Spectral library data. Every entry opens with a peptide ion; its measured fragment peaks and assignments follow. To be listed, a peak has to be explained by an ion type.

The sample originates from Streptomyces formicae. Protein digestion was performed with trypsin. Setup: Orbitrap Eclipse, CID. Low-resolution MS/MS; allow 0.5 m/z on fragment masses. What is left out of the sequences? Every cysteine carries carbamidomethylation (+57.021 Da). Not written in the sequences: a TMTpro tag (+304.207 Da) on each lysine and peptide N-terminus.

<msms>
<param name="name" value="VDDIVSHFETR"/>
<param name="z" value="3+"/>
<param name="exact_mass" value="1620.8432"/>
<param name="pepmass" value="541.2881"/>
<mz_array>276.1 345.1 388.7 404.3 405.2 423.8 438.1 467.3 485.8 494.8 519.3 552.4 609.3 634.3 635.3 673.9 689.4 690.3 747.4 748.4 758.4 776.3 777.4 846.6 847.4 875.5 876.4 915.5 933.5 934.5</mz_array>
<intensity_array>522 278 718 46 178 92 254 93 121 818 241 717 132 953 256 999 407 83 997 192 62 889 262 342 106 239 56 128 170 43</intensity_array>
<ann>"y2+" "y5++" "y6++" "b1+" "y3+" "b5++" "y7++" "b6++" "y8-H2O++" "y8++" "b2+" "y4+ or y9++" "b8++" "b3+" "b3+ M+1" "b9++" "y5+" "y5+ M+1" "b4+" "b4+ M+1" "y6-H2O+" "y6+" "y6+ M+1" "b5+" "b5+ M+1" "y7+" "y7+ M+1" "b6-H2O+" "b6+" "b6+ M+1"</ann>
</msms>
ID confidence: high, 99%

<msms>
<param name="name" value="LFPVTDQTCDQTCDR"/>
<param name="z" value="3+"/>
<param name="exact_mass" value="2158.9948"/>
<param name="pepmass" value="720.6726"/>
<mz_array>418.4 450.2 477.7 528.1 551.2 565.4 594.9 603.9 640.8 649.8 684.0 700.2 761.5 762.5 794.2 798.3 855.9 862.5 954.4 955.4 977.6 1055.4 1105.7 1206.6</mz_array>
<intensity_array>70 179 114 69 199 381 133 439 60 58 999 267 369 93 100 61 182 161 311 102 81 182 75 65</intensity_array>
<ann>"b1+" "y3+" "y7++" "y8++" "y4+" "b2+" "b8-H2O++" "b8++" "y10-H2O++" "y10++" "b9++" "y11++" "b4+" "b4+ M+1" "y6+" "y13++" "b12++" "b5+" "y7+" "y7+ M+1" "b6+" "y8+" "b7+" "b8+"</ann>
</msms>
ID confidence: high, 99%

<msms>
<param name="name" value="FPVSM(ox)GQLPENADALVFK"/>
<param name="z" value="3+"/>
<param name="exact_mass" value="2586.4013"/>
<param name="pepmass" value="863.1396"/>
<mz_array>451.3 581.4 590.8 598.4 599.4 648.4 680.4 697.5 698.4 704.4 796.5 810.5 811.4 889.5 945.9 995.5 1069.6 1180.6 1181.7 1407.8 1408.7</mz_array>
<intensity_array>277 100 112 999 236 115 341 347 99 133 151 237 48 213 436 687 195 485 183 106 50</intensity_array>
<ann>"y1+" "y2-NH3+" "b8++" "y2+" "y2+ M+1" "b3+" "y3-NH3+" "y3+" "y3+ M+1" "y10++ or b10++" "b12++" "y4+" "y4+ M+1" "b14++" "b15++" "b16++" "b17++" "b8+" "y8+" "y10+" "y10+ M+1"</ann>
</msms>
ID confidence: high, 98%

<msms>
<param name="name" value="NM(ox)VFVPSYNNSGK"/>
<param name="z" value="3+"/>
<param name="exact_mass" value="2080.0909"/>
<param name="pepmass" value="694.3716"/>
<mz_array>406.7 451.3 456.3 493.8 508.4 509.3 566.3 576.8 585.8 595.4 620.9 635.3 665.4 709.5 743.8 787.4 806.4 812.5 813.5 823.5 824.5 911.5 912.5 1095.6 1152.6 1153.6 1154.6 1170.6 1171.6 1258.6</mz_array>
<intensity_array>198 56 280 27 248 25 37 98 943 144 79 79 136 60 98 229 28 165 54 64 23 999 268 26 30 75 30 256 89 23</intensity_array>
<ann>"b4++" "y1+" "b5++" "y6++" "y2+" "y2+ M+1" "b2+" "y8-H2O++" "y8++" "y3+" "b8-H2O++" "y9++" "b3+" "y4+" "b10++" "b11++" "y5-NH3+" "b4+" "b4+ M+1" "y5+" "y5+ M+1" "b5+" "b5+ M+1" "b7+" "y8-H2O+" "y8-NH3+" "y8-NH3+ M+1" "y8+" "y8+ M+1" "b8+"</ann>
</msms>
ID confidence: high, 99%

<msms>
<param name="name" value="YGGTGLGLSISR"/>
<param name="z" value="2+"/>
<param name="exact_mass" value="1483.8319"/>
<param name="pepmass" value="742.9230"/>
<mz_array>440.3 462.3 468.3 525.3 582.3 632.4 733.9 802.4 853.5 885.5 910.4 960.6 1017.6 1018.6 1023.6 1092.7 1110.6 1205.6 1223.7 1292.8 1310.7</mz_array>
<intensity_array>210 89 594 105 55 131 762 190 249 55 172 142 999 186 269 72 191 109 109 67 203</intensity_array>
<ann>"a1+" "y4+" "b1+" "b2+" "b3+" "y6+" "parent-H2O++" "y8+" "b6+" "y9-H2O+" "b7+" "y10+" "y11+" "y11+ M+1" "b8+" "b9-H2O+" "b9+" "b10-H2O+" "b10+" "b11-H2O+" "b11+"</ann>
</msms>
ID confidence: high, 99%